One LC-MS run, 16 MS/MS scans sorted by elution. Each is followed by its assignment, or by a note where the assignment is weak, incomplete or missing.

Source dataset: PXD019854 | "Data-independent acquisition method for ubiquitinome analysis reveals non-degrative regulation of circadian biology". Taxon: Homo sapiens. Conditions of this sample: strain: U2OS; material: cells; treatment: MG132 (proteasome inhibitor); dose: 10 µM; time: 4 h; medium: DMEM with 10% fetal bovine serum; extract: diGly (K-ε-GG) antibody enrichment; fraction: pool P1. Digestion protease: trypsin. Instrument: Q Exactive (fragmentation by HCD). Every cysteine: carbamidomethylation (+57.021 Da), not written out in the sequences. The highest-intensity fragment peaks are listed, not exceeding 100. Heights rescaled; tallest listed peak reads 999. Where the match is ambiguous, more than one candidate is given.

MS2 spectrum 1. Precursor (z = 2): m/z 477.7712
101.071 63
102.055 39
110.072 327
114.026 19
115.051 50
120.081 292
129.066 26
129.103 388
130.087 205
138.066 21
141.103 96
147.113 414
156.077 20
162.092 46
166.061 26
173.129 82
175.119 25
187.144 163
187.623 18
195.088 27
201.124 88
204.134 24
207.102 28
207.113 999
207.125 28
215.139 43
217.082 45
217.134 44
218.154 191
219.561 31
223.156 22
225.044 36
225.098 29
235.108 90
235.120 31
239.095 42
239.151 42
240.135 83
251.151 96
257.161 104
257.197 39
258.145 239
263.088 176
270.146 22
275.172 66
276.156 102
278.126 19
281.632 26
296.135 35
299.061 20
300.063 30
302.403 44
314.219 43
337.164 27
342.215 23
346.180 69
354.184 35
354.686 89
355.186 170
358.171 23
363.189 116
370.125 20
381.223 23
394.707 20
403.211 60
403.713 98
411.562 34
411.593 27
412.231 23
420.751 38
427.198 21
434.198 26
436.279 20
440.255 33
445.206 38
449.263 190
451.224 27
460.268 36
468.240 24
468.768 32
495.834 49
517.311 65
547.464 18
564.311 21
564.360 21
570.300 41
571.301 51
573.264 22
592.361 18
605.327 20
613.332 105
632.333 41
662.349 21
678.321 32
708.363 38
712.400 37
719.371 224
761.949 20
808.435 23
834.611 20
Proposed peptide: K[+114.0429]VHLSEK
ID confidence: 65%
Alternatives: something unlisted, 35%
Peak labels: 102.06 (immonium E) | 110.07 (immonium H) | 129.10 (y(1)-H2O) | 130.09 (y(1)-NH3) | 147.11 (y(1)) | 258.15 (y(2)-H2O) | 276.16 (y(2)) | 314.22 (a(2)) | 342.22 (b(2)) | 363.19 (y(3)) | 468.77 (precursor-H2O^2) | 564.36 (a(4)) | 592.36 (b(4)) | 613.33 (y(5)) | 712.40 (y(6)) | 808.44 (b(6))

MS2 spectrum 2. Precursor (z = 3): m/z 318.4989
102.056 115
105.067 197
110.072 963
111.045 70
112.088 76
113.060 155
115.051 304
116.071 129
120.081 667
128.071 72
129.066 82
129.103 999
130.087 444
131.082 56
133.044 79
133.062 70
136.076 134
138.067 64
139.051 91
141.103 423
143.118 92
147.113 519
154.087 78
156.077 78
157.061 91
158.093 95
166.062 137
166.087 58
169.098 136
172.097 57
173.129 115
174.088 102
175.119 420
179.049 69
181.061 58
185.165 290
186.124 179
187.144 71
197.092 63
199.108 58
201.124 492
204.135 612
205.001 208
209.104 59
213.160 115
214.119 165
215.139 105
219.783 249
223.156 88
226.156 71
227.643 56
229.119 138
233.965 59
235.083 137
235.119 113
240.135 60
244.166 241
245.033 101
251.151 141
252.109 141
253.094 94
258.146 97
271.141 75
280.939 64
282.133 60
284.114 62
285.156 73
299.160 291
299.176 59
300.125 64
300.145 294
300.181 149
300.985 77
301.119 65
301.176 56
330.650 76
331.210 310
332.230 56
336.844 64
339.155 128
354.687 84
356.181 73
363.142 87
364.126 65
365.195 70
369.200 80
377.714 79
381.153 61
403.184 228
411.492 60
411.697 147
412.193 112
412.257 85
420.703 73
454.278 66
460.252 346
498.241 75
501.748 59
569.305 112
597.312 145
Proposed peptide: IENHEGVR
ID confidence: 95%
Alternatives: none
Precursor error: +2.3 ppm; Share of listed intensity explained: 21%; Backbone bonds with an ion: 6 of 7; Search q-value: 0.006
Peak labels: 102.06 (immonium E) | 110.07 (immonium H) | 112.09 (immonium R-NH3) | 158.09 (y(1)-NH3) | 175.12 (y(1)) | 215.14 (a(2)) | 299.16 (y(5)^2) | 331.21 (y(3)) | 356.18 (y(6)^2) | 411.70 (y(7)-H2O^2) | 412.19 (y(7)-NH3^2) | 420.70 (y(7)^2) | 460.25 (y(4)) | 597.31 (y(5))

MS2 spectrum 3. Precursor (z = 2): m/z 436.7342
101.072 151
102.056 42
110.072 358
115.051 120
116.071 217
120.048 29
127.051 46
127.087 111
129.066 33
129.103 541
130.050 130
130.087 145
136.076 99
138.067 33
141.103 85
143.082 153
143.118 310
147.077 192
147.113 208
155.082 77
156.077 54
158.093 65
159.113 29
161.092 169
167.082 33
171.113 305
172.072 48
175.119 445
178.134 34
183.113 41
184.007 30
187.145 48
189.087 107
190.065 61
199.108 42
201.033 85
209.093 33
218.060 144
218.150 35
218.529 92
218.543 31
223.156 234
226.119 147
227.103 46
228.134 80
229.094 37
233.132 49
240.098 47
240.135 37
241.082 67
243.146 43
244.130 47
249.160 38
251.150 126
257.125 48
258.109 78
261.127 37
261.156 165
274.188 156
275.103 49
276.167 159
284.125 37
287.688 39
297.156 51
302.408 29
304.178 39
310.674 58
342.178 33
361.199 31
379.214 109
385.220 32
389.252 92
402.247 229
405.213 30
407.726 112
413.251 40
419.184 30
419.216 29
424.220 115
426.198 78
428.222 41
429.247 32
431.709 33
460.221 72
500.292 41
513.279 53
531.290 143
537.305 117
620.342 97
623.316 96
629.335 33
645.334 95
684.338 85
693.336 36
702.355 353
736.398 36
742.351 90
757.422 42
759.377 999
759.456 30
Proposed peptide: LGGGGDLGAR
ID confidence: 65%
Alternatives: something unlisted, 35%
Peak labels: 143.12 (a(2)) | 158.09 (y(1)-NH3) | 171.11 (b(2)) | 172.07 (int GGG) | 175.12 (y(1)) | 228.13 (b(3)) | 229.09 (int GGGG) | 342.18 (b(5)) | 428.22 (precursor-NH3^2) | 513.28 (y(5)-H2O) | 531.29 (y(5)) | 645.33 (y(7)) | 684.34 (y(8)-H2O) | 702.36 (y(8)) | 742.35 (y(9)-NH3) | 759.38 (y(9))

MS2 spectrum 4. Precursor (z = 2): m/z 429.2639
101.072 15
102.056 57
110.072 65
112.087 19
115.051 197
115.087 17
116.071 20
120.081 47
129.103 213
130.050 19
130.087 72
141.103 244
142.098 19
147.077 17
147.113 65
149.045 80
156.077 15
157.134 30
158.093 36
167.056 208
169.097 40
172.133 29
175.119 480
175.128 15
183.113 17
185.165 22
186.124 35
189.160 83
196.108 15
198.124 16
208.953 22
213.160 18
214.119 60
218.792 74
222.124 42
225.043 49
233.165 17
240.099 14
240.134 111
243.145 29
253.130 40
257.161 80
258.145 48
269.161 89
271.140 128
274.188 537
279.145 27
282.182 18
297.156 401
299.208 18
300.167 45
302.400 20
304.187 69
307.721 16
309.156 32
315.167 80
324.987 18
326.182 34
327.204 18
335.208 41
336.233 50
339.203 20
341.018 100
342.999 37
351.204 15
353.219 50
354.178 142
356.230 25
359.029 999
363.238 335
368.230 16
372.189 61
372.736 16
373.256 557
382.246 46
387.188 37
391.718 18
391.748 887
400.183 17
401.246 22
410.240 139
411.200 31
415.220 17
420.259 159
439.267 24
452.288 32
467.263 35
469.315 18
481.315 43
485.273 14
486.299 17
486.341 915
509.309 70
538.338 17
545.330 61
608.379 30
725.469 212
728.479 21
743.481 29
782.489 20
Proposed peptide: KQDLVVR
ID confidence: 60%
Alternatives: something unlisted, 40%
Peak labels: 101.07 (immonium Q) | 112.09 (immonium R-NH3) | 158.09 (y(1)-NH3) | 175.12 (y(1)) | 240.13 (b(2)-NH3) | 257.16 (b(2)) | 274.19 (y(2)) | 354.18 (b(3)-H2O) | 356.23 (y(3)-NH3) | 372.19 (b(3)) | 373.26 (y(3)) | 420.26 (precursor-H2O^2) | 467.26 (b(4)-H2O) | 469.32 (y(4)-NH3) | 485.27 (b(4)) | 486.34 (y(4))

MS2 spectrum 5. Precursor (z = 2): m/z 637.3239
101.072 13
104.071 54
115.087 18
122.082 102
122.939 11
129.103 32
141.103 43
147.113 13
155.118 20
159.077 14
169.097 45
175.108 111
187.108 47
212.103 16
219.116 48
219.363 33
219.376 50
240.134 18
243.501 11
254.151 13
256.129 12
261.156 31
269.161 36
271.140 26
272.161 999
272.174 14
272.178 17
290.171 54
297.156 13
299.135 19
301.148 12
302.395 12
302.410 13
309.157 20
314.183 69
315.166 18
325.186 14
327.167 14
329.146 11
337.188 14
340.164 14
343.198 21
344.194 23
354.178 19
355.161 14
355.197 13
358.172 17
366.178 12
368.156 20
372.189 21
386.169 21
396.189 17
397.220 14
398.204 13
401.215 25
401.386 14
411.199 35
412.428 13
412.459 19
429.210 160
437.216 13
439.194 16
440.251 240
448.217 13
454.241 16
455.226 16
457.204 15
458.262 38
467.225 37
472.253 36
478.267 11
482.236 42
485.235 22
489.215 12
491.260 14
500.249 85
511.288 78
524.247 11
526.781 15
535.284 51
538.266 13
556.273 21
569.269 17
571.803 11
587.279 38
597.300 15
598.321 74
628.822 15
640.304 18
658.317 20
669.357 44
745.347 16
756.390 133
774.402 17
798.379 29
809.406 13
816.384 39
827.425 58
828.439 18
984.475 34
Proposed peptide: unknown

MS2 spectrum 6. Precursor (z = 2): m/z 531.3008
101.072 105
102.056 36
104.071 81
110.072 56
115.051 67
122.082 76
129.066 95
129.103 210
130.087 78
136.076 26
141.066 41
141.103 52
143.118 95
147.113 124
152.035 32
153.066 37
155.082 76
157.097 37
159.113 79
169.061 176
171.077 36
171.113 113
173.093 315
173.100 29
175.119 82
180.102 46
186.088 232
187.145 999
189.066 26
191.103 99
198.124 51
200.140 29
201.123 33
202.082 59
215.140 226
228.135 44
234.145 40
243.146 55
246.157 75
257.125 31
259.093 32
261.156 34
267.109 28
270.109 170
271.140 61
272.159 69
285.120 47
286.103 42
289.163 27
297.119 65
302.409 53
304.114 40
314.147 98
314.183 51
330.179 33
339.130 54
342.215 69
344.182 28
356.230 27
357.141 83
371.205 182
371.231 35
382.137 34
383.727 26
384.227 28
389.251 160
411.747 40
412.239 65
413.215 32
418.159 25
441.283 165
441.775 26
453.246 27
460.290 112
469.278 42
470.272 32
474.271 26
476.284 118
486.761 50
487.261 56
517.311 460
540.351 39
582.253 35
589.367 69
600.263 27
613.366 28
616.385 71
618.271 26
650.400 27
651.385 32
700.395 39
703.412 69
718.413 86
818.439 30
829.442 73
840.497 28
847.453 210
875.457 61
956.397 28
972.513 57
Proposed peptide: TLEEIK[+114.0429]SK
ID confidence: 85%
Alternatives: something unlisted, 15%
Precursor error: +10.0 ppm; Share of listed intensity explained: 29%; Backbone bonds with an ion: 6 of 7; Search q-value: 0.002
Peak labels: 102.06 (immonium E) | 129.10 (y(1)-H2O) | 130.09 (y(1)-NH3) | 147.11 (y(1)) | 187.15 (a(2)) | 215.14 (b(2)) | 234.15 (y(2)) | 344.18 (b(3)) | 476.28 (y(3)) | 589.37 (y(4)) | 700.40 (y(5)-H2O) | 718.41 (y(5)) | 829.44 (y(6)-H2O) | 847.45 (y(6))

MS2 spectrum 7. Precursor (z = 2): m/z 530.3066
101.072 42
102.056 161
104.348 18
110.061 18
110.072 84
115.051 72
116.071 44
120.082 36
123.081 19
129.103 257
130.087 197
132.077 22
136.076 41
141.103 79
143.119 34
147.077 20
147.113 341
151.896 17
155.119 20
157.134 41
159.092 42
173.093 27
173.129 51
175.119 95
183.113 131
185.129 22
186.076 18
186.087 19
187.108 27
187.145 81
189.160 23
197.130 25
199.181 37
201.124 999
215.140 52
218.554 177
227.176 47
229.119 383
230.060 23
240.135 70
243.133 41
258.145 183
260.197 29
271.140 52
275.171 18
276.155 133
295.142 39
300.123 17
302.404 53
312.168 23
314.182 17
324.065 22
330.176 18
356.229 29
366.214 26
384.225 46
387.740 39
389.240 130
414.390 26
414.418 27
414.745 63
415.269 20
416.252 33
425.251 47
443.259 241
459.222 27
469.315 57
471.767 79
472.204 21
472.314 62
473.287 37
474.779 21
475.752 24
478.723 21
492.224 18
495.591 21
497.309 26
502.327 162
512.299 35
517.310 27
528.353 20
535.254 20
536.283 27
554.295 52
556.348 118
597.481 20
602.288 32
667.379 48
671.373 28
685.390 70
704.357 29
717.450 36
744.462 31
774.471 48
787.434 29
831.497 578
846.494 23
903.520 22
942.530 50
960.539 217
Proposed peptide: VESK[+114.0429]LIEK
ID confidence: 99%
Alternatives: none
Precursor error: +1.4 ppm; Share of listed intensity explained: 63%; Backbone bonds with an ion: 7 of 7; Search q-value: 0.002
Peak labels: 102.06 (immonium E) | 129.10 (y(1)-H2O) | 130.09 (y(1)-NH3) | 147.11 (y(1)) | 199.18 (int LI-CO) | 201.12 (a(2)) | 215.14 (int IE-CO) | 227.18 (int LI) | 229.12 (b(2)) | 243.13 (int IE) | 258.15 (y(2)-H2O) | 276.16 (y(2)) | 312.17 (int SK[+114.0429]-H2O) | 330.18 (int SK[+114.0429]) | 356.23 (int K[+114.0429]L) | 389.24 (y(3)) | 416.25 (y(6)^2) | 425.25 (int SK[+114.0429]L-H2O) | 443.26 (int SK[+114.0429]L) | 459.22 (int ESK[+114.0429]) | 469.32 (int K[+114.0429]LI) | 471.77 (y(7)-H2O^2) | 502.33 (y(4)) | 556.35 (int SK[+114.0429]LI) | 671.37 (b(5)) | 744.46 (y(5)) | 831.50 (y(6)) | 942.53 (y(7)-H2O) | 960.54 (y(7))

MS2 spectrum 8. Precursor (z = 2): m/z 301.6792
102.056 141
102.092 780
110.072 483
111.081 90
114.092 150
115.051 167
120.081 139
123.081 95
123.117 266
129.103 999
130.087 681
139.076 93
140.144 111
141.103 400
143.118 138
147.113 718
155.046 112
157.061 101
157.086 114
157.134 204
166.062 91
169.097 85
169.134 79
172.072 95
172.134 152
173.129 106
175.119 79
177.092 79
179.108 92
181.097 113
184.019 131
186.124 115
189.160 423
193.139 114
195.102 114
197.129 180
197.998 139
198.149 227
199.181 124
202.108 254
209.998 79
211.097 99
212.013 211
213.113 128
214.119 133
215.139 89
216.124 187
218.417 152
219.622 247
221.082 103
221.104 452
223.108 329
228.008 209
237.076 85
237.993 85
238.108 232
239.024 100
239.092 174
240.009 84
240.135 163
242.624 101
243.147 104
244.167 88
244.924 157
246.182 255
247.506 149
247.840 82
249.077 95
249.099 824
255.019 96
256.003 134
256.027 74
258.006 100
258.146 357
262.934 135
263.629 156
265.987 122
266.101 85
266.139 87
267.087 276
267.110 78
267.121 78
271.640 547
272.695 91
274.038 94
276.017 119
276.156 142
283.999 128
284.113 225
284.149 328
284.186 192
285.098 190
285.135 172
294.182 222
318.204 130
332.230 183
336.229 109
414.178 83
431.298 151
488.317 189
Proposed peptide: unidentified

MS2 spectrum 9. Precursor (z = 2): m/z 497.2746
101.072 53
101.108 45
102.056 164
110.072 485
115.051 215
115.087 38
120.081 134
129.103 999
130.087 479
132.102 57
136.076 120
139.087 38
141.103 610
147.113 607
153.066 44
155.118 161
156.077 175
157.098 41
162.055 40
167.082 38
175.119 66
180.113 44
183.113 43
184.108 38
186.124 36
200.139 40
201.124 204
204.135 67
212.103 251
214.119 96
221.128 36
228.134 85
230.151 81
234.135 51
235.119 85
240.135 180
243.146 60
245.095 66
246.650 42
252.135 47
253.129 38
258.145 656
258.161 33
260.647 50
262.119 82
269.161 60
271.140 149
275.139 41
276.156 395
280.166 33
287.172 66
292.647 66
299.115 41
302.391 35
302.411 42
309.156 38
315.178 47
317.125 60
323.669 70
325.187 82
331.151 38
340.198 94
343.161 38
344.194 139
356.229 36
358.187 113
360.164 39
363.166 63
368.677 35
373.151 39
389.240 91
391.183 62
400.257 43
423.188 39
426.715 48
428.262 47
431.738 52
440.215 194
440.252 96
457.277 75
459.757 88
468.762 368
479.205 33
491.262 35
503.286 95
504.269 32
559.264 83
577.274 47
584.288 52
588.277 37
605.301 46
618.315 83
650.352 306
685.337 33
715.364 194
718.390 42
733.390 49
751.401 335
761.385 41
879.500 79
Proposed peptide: NKLKSM[+15.9949]EK
ID confidence: 75%
Alternatives: something unlisted, 25%
Peak labels: 101.11 (immonium K) | 102.06 (immonium E) | 129.10 (y(1)-H2O) | 130.09 (y(1)-NH3) | 147.11 (y(1)) | 243.15 (b(2)) | 258.15 (y(2)-H2O) | 276.16 (y(2)) | 356.23 (b(3)) | 423.19 (y(3)) | 431.74 (y(7)-NH3^2) | 440.25 (y(7)^2) | 718.39 (b(6)) | 733.39 (y(6)-H2O) | 751.40 (y(6)) | 879.50 (y(7))

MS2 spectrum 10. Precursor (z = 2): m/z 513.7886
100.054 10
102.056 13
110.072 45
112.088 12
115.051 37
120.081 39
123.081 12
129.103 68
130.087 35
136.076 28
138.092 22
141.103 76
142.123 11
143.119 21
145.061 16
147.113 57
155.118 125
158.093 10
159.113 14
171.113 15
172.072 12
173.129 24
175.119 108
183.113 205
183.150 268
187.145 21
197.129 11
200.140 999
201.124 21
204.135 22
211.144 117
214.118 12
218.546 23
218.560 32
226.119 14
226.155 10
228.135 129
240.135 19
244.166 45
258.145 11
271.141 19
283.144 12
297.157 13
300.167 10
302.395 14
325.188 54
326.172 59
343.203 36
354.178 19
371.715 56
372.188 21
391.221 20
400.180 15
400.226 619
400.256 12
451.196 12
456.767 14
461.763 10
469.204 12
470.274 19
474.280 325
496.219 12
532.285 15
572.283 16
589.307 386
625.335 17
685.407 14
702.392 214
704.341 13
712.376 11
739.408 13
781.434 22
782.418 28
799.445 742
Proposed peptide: NLPLDGK[+114.0429]R
ID confidence: 95%
Alternatives: none
Precursor error: +0.8 ppm; Share of listed intensity explained: 74%; Backbone bonds with an ion: 6 of 7; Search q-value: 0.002
Peak labels: 112.09 (immonium R-NH3) | 158.09 (y(1)-NH3) | 175.12 (y(1)) | 183.15 (int LP-CO) | 200.14 (a(2)) | 211.14 (int LP) | 228.14 (b(2)) | 300.17 (int GK[+114.0429]) | 325.19 (b(3)) | 326.17 (int PLD) | 391.22 (y(6)-H2O^2) | 400.23 (y(6)^2) | 456.77 (y(7)^2) | 474.28 (y(3)) | 572.28 (y(4)-NH3) | 589.31 (y(4)) | 625.34 (int PLDGK[+114.0429]) | 702.39 (y(5)) | 781.43 (y(6)-H2O) | 782.42 (y(6)-NH3) | 799.45 (y(6))

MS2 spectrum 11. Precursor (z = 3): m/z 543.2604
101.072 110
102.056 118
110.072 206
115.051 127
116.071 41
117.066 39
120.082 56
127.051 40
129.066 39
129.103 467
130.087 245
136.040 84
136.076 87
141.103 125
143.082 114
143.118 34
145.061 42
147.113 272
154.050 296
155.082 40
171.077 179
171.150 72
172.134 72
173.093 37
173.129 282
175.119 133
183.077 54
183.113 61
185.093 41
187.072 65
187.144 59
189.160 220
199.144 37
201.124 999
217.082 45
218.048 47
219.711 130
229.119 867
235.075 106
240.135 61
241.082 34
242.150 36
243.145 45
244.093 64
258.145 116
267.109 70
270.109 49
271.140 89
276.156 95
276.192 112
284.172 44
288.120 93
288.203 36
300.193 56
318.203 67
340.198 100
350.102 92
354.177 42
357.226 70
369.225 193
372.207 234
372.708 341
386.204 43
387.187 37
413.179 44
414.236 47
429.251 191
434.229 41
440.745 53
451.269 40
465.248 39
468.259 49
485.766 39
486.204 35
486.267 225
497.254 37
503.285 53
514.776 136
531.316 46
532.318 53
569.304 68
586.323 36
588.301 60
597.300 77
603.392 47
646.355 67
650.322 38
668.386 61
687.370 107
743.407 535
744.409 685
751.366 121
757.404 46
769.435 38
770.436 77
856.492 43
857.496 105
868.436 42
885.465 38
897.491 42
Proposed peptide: SM[+15.9949]DATLK[+114.0429]TM[+15.9949]NLEK
ID confidence: 90%
Alternatives: none
Precursor error: +0.0 ppm; Share of listed intensity explained: 18%; Backbone bonds with an ion: 8 of 12; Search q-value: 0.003
Peak labels: 102.06 (immonium E) | 129.10 (y(1)-H2O) | 130.09 (y(1)-NH3) | 147.11 (y(1)) | 171.08 (b(2)-CH4SO) | 235.08 (b(2)) | 258.15 (y(2)-H2O) | 276.16 (y(2)) | 350.10 (b(3)) | 497.25 (y(7)^2) | 503.29 (y(4)) | 586.32 (y(5)-CH4SO) | 650.32 (y(5)) | 687.37 (y(6)-CH4SO) | 751.37 (y(6))

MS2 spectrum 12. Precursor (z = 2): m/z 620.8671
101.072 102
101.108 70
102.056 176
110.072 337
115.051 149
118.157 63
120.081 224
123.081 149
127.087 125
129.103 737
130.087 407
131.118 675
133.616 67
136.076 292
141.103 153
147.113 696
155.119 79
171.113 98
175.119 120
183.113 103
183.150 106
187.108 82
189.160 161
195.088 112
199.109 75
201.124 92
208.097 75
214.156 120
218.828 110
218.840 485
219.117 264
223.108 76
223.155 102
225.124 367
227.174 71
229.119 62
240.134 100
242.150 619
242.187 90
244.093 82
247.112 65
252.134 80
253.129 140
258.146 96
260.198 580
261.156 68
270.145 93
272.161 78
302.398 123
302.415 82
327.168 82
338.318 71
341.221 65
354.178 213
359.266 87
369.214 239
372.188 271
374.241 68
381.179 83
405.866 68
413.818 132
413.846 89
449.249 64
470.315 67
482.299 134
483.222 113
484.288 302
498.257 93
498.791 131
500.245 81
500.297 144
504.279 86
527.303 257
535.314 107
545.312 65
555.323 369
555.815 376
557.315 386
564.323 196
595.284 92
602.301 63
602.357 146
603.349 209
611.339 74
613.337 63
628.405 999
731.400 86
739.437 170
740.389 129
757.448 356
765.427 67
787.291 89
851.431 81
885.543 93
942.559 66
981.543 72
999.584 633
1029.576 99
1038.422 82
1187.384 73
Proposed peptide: IQK[+114.0429]EPTAVLK
ID confidence: 95%
Alternatives: none
Precursor error: +0.8 ppm; Share of listed intensity explained: 48%; Backbone bonds with an ion: 7 of 9; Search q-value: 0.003
Peak labels: 101.07 (immonium Q) | 101.11 (immonium K) | 102.06 (immonium E) | 129.10 (y(1)-H2O) | 130.09 (y(1)-NH3) | 147.11 (y(1)) | 214.16 (a(2)) | 225.12 (b(2)-NH3) | 242.15 (b(2)) | 242.19 (y(2)-H2O) | 252.13 (int PTA-H2O) | 260.20 (y(2)) | 270.15 (int PTA) | 272.16 (int TAV) | 359.27 (y(3)) | 369.21 (int PTAV) | 482.30 (int PTAVL) | 484.29 (b(3)) | 500.25 (int QK[+114.0429]E) | 500.30 (y(8)^2) | 555.32 (y(9)-H2O^2) | 555.82 (y(9)-NH3^2) | 564.32 (y(9)^2) | 613.34 (b(4)) | 628.41 (y(6)) | 739.44 (y(7)-H2O) | 757.45 (y(7)) | 981.54 (b(8)) | 999.58 (y(8))

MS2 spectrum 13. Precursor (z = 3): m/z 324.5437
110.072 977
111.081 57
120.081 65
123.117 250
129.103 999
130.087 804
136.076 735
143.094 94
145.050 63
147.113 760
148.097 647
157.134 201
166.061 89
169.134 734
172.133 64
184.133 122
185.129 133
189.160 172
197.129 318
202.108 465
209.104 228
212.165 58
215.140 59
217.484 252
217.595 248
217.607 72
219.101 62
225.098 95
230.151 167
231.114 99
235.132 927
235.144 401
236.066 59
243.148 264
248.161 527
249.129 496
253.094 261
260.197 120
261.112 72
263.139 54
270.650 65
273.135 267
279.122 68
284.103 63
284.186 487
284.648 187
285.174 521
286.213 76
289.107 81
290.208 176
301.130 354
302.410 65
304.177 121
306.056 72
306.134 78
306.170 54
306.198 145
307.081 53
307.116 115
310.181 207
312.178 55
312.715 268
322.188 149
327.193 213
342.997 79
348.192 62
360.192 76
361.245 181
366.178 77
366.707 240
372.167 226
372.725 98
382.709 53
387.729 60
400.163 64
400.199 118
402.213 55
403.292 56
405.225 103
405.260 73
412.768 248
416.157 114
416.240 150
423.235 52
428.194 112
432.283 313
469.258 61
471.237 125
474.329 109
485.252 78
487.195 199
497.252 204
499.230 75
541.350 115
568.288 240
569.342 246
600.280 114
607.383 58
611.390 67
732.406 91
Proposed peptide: no confident match

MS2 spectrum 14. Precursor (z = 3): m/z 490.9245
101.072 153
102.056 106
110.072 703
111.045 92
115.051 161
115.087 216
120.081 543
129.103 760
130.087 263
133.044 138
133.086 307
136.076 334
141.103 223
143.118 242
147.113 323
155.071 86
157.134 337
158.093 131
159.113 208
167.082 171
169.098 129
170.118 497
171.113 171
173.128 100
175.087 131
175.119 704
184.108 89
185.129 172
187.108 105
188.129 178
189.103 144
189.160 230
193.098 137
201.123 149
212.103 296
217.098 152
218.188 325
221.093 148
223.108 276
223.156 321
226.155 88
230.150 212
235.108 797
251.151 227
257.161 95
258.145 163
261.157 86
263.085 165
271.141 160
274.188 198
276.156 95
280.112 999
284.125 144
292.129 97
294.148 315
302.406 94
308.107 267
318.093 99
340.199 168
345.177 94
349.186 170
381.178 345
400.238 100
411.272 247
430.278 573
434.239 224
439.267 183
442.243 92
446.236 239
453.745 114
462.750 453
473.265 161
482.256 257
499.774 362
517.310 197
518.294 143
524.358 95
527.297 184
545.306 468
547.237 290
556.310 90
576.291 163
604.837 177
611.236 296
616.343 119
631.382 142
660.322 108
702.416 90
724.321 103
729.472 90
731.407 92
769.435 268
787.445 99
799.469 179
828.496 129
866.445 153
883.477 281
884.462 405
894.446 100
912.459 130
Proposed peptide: unknown

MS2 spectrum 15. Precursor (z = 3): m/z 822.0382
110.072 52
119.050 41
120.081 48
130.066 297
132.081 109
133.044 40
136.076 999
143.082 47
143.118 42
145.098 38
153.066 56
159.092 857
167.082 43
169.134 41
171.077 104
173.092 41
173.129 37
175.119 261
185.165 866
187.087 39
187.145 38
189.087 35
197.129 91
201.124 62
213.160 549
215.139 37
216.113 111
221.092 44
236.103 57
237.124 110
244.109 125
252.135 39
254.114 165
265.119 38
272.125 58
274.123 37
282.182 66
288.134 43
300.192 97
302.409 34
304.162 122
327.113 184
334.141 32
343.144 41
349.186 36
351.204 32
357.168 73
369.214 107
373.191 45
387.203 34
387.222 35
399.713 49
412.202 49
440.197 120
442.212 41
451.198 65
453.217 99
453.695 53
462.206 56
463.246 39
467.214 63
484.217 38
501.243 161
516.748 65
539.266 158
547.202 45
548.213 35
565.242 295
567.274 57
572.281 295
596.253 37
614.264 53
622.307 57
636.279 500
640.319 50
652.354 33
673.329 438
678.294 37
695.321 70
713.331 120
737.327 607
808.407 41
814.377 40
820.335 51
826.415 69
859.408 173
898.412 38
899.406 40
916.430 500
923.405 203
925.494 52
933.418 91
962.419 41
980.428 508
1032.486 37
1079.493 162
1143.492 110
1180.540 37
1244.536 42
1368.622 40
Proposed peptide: unknown

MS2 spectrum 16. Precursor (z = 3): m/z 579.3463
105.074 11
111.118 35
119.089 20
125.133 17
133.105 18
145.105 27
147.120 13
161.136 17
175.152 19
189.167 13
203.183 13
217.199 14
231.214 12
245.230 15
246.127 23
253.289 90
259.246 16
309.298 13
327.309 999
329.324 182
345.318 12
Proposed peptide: unassigned